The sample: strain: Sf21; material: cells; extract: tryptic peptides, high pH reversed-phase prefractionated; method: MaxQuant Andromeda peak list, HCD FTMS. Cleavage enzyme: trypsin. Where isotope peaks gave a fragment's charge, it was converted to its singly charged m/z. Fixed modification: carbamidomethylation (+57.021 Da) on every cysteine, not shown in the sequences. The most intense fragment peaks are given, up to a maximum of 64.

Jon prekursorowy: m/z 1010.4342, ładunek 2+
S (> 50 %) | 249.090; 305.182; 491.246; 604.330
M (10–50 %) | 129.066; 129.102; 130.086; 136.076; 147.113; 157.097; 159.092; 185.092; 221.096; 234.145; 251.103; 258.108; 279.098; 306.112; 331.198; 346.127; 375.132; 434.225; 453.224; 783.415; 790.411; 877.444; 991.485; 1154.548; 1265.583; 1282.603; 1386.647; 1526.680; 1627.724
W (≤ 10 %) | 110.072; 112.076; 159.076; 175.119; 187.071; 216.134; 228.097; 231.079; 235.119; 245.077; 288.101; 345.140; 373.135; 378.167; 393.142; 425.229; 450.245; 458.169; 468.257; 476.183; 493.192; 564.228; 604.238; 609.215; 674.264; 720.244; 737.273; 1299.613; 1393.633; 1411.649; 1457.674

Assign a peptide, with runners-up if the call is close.
#1 M[Oxidation]TGSTDEQYNSWLGEASK 0.99

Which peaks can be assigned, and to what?
129.102: y1-18; 130.086: y1-17; 136.076: imm Y; 147.113: y1; 159.076: internal-TG; 159.092: imm W; 185.092: b2-64; 187.071: internal-GE; 216.134: y2-18; 221.096: a2; 231.079: b2-18; 234.145: y2; 245.077: internal-DE; 249.090: b2; 258.108: internal-EQ; 288.101: b3-18; 305.182: y3; 306.112: b3; 345.140: internal-GEAS; 346.127: internal-TDE; 373.135: internal-DEQ; 375.132: b4-18; 393.142: b4; 434.225: y4; 476.183: b5-18; 491.246: y5; 604.330: y6; 609.215: b6; 674.264: b7-64; 720.244: b7-18; 790.411: y7; 877.444: y8; 991.485: y9; 1154.548: y10; 1265.583: y11-17; 1282.603: y11; 1393.633: y12-18; 1411.649: y12; 1526.680: y13; 1627.724: y14

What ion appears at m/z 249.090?
At m/z 249.090: b2, corresponding to the first 2 residues (MT), charge 1+.